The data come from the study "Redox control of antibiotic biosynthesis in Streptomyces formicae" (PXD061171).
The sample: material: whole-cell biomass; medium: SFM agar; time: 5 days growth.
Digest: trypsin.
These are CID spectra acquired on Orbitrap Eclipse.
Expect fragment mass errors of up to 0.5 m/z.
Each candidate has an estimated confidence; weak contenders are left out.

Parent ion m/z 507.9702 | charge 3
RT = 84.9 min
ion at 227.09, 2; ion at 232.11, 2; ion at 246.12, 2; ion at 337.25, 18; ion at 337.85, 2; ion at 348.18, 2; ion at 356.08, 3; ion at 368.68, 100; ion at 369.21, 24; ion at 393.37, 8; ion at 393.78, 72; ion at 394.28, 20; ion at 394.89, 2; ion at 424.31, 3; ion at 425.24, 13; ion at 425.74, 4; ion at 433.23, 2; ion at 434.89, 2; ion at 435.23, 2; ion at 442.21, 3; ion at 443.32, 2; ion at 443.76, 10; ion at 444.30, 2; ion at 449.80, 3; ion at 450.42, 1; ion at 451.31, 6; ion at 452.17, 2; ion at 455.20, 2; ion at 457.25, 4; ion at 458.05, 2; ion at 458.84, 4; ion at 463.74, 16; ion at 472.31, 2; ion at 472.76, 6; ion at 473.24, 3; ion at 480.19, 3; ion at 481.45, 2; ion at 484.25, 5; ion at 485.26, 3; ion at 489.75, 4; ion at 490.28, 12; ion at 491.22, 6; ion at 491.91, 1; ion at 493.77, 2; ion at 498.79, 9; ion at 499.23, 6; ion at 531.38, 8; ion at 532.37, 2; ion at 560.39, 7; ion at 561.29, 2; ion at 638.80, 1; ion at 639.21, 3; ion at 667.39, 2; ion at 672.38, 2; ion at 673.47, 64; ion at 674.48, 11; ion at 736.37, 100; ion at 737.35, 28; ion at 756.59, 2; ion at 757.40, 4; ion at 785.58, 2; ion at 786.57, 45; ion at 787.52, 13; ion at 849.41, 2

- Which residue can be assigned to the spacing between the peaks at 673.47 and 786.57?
  They sit 113.10 apart, and that matches leucine or isoleucine (L/I) (residue mass 113.08).

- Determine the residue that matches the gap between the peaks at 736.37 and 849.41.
  Observed difference: 113.04. Matching residue: leucine or isoleucine (L/I). Residue mass: 113.08.

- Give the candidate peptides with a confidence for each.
  (tmtpro)-ALALLPEYTAR [confident, 99%]

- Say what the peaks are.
  736.37 [y6], 368.68 [y6^2+], 849.41 [y7 +L], 425.24 [y7^2+], 560.39 [b3 +(tmtpro)-ALA], 673.47 [b4 +L], 337.25 [b4^2+], 786.57 [b5 +L], 393.78 [b5^2+], 561.29 [b3 iso1], 737.35 [y6 iso1], 787.52 [b5 iso1]

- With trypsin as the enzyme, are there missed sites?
  No missed cleavages.